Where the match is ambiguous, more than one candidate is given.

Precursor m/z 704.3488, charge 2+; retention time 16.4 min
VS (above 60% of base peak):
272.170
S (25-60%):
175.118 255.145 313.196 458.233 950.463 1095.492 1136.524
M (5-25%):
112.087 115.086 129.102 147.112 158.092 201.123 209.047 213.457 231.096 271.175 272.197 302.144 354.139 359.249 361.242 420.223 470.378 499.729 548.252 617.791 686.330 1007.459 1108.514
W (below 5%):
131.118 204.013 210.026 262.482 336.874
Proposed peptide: GVRPPAEQDGEPR, probability 90%
Modifications: none | Formula: C58H94N20O21 | Theoretical neutral mass: 1406.6902 Da | Error: -5.1 ppm | Bonds covered: 5 of 12 | Protein: VCBS repeat-containing protein (NITMOv2_0365, A0A0K2G745) | Protein positions: 402-414 | Taxon: Nitrospira moscoviensis | Observed mass: 1406.683 Da | Order not shown by the fragments: G1-R3, P5-D9, G10-E11
Ions assigned:
imm(R-NH3)	112.087
a2	129.102
y1-NH3	158.092
y1	175.118
y2-NH3	255.145
y2	272.170
b3	313.196
y4	458.233
y9++	499.729
y10++	548.252
y11-NH3++	617.791
b9	950.463
y10	1095.492
b11	1136.524

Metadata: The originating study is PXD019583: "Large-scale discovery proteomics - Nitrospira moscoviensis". The sample analysed here came from Nitrospira moscoviensis. Experimental condition: run type: fraction series; strain: M-1; genome: NZ_CP011801.1; material: cells; medium: NOB mineral salts medium with nitrite; setting: membrane bioreactor, steady state; extract: soluble protein fraction, high pH reversed-phase fractionated; fraction: high pH fraction 1. Protease used: trypsin. Spectra were acquired on Q Exactive.